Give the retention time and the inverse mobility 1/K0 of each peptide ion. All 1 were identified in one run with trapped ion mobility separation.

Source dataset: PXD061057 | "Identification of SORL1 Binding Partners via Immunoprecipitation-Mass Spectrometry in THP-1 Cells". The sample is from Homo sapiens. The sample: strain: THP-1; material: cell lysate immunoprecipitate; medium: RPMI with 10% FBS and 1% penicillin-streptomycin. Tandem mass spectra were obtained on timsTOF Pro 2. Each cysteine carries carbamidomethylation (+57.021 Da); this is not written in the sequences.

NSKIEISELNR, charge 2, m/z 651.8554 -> 1/K0 0.938, RT 26.4 min